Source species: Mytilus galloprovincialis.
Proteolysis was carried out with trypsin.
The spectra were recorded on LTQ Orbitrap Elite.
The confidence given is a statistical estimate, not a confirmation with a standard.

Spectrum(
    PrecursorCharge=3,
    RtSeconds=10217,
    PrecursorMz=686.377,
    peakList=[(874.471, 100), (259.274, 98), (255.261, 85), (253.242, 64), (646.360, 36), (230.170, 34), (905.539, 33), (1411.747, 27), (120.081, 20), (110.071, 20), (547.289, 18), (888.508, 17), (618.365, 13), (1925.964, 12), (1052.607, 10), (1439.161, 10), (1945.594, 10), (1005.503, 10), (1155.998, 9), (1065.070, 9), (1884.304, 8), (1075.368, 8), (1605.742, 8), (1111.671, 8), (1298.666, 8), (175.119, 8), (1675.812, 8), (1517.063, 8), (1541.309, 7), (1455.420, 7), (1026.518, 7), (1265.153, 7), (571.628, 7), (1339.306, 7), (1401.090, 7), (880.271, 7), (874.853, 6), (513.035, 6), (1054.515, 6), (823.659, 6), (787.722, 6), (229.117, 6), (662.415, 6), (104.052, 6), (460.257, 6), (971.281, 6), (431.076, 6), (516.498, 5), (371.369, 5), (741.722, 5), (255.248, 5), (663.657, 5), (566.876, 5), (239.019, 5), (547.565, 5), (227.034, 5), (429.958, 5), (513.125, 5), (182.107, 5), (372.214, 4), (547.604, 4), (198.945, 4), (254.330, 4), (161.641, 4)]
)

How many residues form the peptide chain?
13 amino acid residues.

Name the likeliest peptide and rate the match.
(tmt)-TESVLDMFPEFK(tmt)R
P(correct): 99%
Other candidates: none close

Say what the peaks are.
| m/z | ion |
|---|---|
| 104.052 | immonium M |
| 120.081 | immonium F |
| 175.119 | y1 |
| 230.170 | cleaved tag |
| 460.257 | b2 |
| 547.289 | b3 |
| 618.365 | a4 |
| 646.360 | b4 |
| 662.415 | y3-NH3 |
| 874.471 | b6 |
| 888.508 | y5-NH3 |
| 905.539 | y5 |
| 1005.503 | b7 |
| 1052.607 | y6 |
| 1298.666 | y8 |
| 1411.747 | y9 |

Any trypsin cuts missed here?
1 found, after K12.

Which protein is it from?
Short-chain collagen C4-like (MGAL_10B013661, A0A8B6FC70), residues 19 to 31.

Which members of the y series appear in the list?
y1, y5, y6, y8 and y9.